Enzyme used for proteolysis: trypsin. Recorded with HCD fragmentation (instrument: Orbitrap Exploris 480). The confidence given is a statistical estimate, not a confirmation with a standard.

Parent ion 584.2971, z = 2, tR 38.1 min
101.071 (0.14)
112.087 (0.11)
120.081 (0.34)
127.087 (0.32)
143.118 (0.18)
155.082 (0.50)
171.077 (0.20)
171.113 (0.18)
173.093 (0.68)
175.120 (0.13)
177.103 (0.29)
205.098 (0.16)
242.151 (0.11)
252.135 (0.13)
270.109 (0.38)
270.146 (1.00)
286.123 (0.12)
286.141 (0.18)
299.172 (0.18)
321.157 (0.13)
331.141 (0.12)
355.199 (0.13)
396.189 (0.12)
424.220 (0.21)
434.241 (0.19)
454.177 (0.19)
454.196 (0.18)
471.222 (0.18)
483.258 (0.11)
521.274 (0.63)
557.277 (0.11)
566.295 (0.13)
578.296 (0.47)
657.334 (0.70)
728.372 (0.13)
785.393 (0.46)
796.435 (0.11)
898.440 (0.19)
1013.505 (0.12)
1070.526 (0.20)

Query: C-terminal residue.
Glycine, i.e. G.

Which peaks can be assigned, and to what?
173.093 (y2 +PG); 270.146 (y3 +P); 424.220 (y5 +PG); 521.274 (y6 +P); 578.296 (y7 +G); 205.098 (b2 +GF); 898.440 (b10); 155.082 (y2-H2O); 252.135 (y3-H2O); 331.141 (b4-H2O); 177.103 (a2); 143.118 (int GL-CO); 171.113 (int GL); 242.151 (int LQ); 299.172 (int GLQ); 101.071 (imm. Q); 120.081 (imm. F)

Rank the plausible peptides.
GFSGLQGPPGPPG (confident, 99%)

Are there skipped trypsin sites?
It has none.

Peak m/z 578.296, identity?
mz=578.296; ion=y7; description=the last 7 residues (GPPGPPG), charge 1+